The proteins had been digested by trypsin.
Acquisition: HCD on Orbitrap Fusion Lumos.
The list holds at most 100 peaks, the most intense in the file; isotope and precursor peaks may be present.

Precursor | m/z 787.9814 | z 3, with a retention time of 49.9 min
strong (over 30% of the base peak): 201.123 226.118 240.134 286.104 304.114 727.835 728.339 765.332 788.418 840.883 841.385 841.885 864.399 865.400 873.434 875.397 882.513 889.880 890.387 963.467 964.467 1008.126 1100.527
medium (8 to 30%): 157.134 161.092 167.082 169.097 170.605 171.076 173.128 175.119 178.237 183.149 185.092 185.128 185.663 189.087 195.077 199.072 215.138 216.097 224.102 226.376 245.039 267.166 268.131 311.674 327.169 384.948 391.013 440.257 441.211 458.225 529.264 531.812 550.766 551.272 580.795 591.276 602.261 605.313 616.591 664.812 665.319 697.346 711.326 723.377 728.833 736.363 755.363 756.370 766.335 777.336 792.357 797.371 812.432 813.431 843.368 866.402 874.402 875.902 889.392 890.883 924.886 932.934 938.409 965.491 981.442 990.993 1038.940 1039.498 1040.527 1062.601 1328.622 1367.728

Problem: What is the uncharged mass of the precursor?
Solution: Take the m/z, subtract 1.00728, multiply what remains by 3, and you get 2360.922 Da.

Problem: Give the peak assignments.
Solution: 175.119 y1 +R, 765.332 y6, 864.399 y7 +V, 963.467 y8 +V, 1100.527 y9 +H, 550.766 y9++, 1328.622 y11 +PM, 664.812 y11++, 189.087 b2 +TS, 304.114 b3 +D, 727.835 y13-H3PO4++, 792.357 y14-H3PO4++, 840.883 y15-H3PO4++, 171.076 b2-H2O, 286.104 b3-H2O, 161.092 a2, 551.272 y9++ M+1, 665.319 y11++ M+1, 728.339 y13-H3PO4++ M+1, 766.335 y6 M+1, 841.385 y15-H3PO4++ M+1, 841.885 y15-H3PO4++ M+2, 865.400 y7 M+1, 866.402 y7 M+2, 964.467 y8 M+1

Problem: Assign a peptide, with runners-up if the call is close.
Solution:
1. TSDLS(+79.97)PEGS(+79.97)PMHVVC(+57.02)SQQSR 98%

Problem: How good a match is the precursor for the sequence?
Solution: theoretical_mz=787.9795; error=+2.4 ppm.

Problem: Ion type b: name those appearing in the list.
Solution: b2 and b3.

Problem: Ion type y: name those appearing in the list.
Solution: y1, y6, y7, y8, y9 and y11.

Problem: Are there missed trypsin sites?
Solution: None.